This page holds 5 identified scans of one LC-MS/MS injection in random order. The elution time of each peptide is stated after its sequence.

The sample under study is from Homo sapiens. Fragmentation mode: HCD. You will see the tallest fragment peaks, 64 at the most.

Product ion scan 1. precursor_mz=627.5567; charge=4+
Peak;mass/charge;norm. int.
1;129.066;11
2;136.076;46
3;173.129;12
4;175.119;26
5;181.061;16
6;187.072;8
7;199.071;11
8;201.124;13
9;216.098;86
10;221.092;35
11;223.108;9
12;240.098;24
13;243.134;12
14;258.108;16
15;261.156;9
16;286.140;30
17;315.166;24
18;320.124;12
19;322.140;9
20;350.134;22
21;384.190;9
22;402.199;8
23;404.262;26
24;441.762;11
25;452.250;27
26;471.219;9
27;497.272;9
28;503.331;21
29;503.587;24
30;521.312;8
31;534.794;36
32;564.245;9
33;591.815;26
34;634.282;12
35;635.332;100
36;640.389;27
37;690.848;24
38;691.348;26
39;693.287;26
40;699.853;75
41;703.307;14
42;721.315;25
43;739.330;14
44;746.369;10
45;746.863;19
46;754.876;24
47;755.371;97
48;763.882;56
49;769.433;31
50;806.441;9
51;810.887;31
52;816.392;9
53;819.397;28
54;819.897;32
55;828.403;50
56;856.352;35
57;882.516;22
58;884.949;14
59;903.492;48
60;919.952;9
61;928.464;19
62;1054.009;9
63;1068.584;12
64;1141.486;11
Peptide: SQVSSYSLEQESNGEIEHVTKR (99%)
Assigned peaks:
- 136.076: Imm-Y
- 173.129: int. SL-CO
- 175.119: y1
- 187.072: int. GE
- 199.071: b2-NH3
- 201.124: int. SL
- 216.098: b2
- 240.098: int. EQ-H2O
- 243.134: int. LE
- 258.108: int. EQ
- 315.166: b3
- 384.190: b4-H2O
- 402.199: b4
- 404.262: y3
- 441.762: y7 2+
- 471.219: b5-H2O
- 503.331: y4
- 534.794: y9 2+
- 591.815: y10 2+
- 634.282: b6-H2O
- 635.332: y11 2+
- 640.389: y5
- 690.848: y12-H2O 2+
- 691.348: y12-H2O 2+ isotope
- 699.853: y12 2+
- 721.315: b7-H2O
- 739.330: b7
- 754.876: y13-H2O 2+
- 755.371: y13-NH3 2+
- 763.882: y13 2+
- 769.433: y6
- 819.397: y14-H2O 2+
- 819.897: y14-NH3 2+
- 828.403: y14 2+
- 882.516: y7
- 884.949: y15 2+
- 919.952: y16-NH3 2+
- 928.464: y16 2+
- 1068.584: y9
RT (min): 40.3

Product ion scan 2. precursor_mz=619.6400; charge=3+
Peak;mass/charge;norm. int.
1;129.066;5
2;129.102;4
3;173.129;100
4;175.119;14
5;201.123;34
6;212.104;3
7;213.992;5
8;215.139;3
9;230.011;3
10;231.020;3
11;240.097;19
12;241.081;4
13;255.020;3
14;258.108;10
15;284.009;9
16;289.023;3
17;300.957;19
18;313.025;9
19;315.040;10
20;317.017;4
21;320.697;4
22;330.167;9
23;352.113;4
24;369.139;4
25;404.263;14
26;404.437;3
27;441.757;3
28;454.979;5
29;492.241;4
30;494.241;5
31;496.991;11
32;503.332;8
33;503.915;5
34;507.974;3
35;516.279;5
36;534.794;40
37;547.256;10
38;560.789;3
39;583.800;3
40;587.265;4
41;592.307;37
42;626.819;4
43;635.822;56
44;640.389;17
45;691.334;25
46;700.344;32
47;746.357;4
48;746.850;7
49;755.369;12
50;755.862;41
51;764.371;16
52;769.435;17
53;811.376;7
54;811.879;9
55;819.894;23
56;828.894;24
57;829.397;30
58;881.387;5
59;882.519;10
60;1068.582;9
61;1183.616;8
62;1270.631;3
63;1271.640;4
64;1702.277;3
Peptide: SLEQESN[+0.9840]GEIEHVTKR (99%)
Assigned peaks:
- 173.129: a2
- 175.119: y1
- 201.123: b2
- 240.097: int. EQ-H2O
- 258.108: int. EQ
- 320.697: y5 2+
- 330.167: b3
- 404.263: y3
- 441.757: y7 2+
- 503.332: y4
- 534.794: y9 2+
- 583.800: y10-NH3 2+
- 587.265: b5
- 592.307: y10 2+
- 626.819: y11-H2O 2+
- 635.822: y11 2+
- 640.389: y5
- 691.334: y12-H2O 2+
- 700.344: y12 2+
- 755.369: y13-H2O 2+
- 755.862: y13-NH3 2+
- 764.371: y13 2+
- 769.435: y6
- 819.894: y14-H2O 2+
- 828.894: y14 2+
- 829.397: y14 2+ isotope
- 882.519: y7
- 1068.582: y9
- 1183.616: y10
- 1270.631: y11
- 1271.640: y11 isotope
RT (min): 31.2

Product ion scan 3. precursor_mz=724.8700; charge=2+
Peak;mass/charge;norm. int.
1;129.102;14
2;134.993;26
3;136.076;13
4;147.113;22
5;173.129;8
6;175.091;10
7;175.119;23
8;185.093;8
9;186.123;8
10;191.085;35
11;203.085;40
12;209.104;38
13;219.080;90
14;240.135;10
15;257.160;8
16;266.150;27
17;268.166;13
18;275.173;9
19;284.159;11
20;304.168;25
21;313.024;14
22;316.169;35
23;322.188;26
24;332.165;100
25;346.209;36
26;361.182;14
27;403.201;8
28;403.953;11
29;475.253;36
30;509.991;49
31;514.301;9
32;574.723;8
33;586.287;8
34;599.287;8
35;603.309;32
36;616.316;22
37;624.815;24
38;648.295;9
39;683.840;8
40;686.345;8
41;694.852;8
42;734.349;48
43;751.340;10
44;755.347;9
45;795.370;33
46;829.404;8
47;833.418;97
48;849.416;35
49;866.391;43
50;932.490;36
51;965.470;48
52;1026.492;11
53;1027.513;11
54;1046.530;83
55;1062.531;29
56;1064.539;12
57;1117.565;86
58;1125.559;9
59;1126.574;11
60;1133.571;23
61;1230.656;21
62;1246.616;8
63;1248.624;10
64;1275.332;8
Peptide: M[+15.9949]ALANVVMQEAQK (90%)
Assigned peaks:
- 129.102: y1-H2O
- 147.113: y1
- 191.085: a2
- 219.080: b2
- 257.160: y2-H2O
- 268.166: b3-CH4SO
- 275.173: y2
- 304.168: a3
- 332.165: b3
- 346.209: y3
- 403.201: b4
- 475.253: y4
- 586.287: y5-NH3
- 599.287: b6-NH3
- 603.309: y5
- 616.316: b6
- 734.349: y6
- 829.404: b8-NH3
- 833.418: y7
- 932.490: y8
- 1046.530: y9
- 1117.565: y10
- 1230.656: y11
RT (min): 42.5

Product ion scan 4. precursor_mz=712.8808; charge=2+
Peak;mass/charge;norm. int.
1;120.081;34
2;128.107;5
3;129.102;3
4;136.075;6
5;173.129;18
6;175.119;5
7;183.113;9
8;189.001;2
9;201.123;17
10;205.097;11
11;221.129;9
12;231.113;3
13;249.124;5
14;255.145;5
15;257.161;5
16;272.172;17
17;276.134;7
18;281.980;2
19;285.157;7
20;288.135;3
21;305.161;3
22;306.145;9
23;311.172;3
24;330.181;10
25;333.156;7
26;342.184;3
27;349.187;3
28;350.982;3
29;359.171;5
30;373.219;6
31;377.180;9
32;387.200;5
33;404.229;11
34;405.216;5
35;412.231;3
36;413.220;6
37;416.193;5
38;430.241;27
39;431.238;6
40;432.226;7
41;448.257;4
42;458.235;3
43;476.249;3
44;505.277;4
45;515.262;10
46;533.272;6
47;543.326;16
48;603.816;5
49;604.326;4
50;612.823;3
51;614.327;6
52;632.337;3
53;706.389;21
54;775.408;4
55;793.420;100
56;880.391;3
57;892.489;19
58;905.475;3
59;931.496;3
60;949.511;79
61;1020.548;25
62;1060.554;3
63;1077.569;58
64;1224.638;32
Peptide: VTFGAGVSYIGTPR (99%)
Assigned peaks:
- 120.081: Imm-F
- 136.075: Imm-Y
- 173.129: a2
- 175.119: y1
- 183.113: b2-H2O
- 201.123: b2
- 205.097: int. FG
- 221.129: int. TF-CO
- 231.113: int. TF-H2O
- 249.124: int. TF
- 255.145: y2-NH3
- 272.172: y2
- 276.134: int. FGA
- 285.157: int. GAGV
- 288.135: int. TFG-H2O
- 306.145: int. TFG
- 330.181: b3-H2O
- 333.156: int. FGAG
- 373.219: y3
- 377.180: int. TFGA
- 387.200: b4-H2O
- 405.216: b4
- 412.231: y4-H2O
- 430.241: y4
- 448.257: a5
- 458.235: b5-H2O
- 476.249: b5
- 505.277: a6
- 515.262: b6-H2O
- 533.272: b6
- 543.326: y5
- 603.816: y12-H2O 2+
- 612.823: y12 2+
- 614.327: b7-H2O
- 632.337: b7
- 706.389: y6
- 775.408: y7-H2O
- 793.420: y7
- 892.489: y8
- 931.496: y9-H2O
- 949.511: y9
- 1020.548: y10
- 1077.569: y11
- 1224.638: y12
RT (min): 45.3

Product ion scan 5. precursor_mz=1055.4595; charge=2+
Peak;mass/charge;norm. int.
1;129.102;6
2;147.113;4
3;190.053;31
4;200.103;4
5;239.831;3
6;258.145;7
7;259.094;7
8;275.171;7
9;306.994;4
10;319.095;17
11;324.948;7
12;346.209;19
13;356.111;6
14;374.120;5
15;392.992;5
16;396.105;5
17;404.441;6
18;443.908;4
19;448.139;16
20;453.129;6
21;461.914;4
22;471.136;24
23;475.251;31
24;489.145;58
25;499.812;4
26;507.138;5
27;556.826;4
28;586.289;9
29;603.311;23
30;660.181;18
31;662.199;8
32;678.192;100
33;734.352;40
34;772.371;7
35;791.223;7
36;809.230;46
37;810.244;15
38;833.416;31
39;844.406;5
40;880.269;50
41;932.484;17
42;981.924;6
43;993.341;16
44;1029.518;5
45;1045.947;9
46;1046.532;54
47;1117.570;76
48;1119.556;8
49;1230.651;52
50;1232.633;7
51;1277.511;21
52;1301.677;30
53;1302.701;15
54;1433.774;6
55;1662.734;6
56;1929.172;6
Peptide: [+42.0106]-M[+15.9949]EEDDMALANVVMQEAQK (99%)
Assigned peaks:
- 129.102: y1-H2O
- 147.113: y1
- 190.053: b1
- 200.103: int. AQ
- 258.145: y2-NH3
- 259.094: int. EE
- 275.171: y2
- 319.095: b2
- 346.209: y3
- 356.111: int. EED-H2O
- 374.120: int. EED
- 448.139: b3
- 475.251: y4
- 489.145: int. EEDD
- 586.289: y5-NH3
- 603.311: y5
- 660.181: b5-H2O
- 678.192: b5
- 734.352: y6
- 791.223: b6-H2O
- 809.230: b6
- 833.416: y7
- 880.269: b7
- 932.484: y8
- 993.341: b8
- 1029.518: y9-NH3
- 1046.532: y9
- 1117.570: y10
- 1230.651: y11
- 1277.511: b11
- 1301.677: y12
RT (min): 60.9